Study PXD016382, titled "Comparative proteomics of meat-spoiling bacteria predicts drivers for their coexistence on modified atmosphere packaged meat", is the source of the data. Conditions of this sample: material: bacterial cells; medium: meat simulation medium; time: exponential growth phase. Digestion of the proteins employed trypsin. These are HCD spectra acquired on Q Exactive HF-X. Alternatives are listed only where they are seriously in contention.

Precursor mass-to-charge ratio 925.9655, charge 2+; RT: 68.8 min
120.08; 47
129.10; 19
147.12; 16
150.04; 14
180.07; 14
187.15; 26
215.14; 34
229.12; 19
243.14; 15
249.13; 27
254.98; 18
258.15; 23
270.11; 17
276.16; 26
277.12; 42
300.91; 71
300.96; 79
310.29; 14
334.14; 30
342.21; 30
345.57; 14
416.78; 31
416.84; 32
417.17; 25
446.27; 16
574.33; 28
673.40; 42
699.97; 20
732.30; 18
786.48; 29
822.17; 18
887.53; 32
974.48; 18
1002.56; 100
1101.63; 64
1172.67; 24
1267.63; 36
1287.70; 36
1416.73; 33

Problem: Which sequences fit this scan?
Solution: FEGTEDAVDTIVQAVEK [99%]

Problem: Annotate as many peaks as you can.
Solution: 1002.56: y9 | 1101.63: y10 | 120.08: F immonium | 277.12: b2 | 673.40: y6 | 1287.70: y12 | 215.14: internal TI | 1416.73: y13 | 887.53: y8 | 334.14: b3 | 786.48: y7 | 574.33: y5 | 249.13: a2 | 276.16: y2 | 187.15: internal TI-CO | 1172.67: y11 | 258.15: y2-H2O | 229.12: internal VE | 129.10: y1-H2O | 732.30: b7-H2O | 147.12: y1 | 446.27: y4

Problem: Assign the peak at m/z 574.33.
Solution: m/z 574.33 is labelled y5, which refers to the last 5 residues (QAVEK), charge 1+.

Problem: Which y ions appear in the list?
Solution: y1, y2, y4, y5, y6, y7, y8, y9, y10, y11, y12 and y13.

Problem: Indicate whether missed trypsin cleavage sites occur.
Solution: Count: 0.

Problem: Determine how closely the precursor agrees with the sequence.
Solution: The theoretical value, m/z 925.9545, yields a relative error of +11.8 ppm.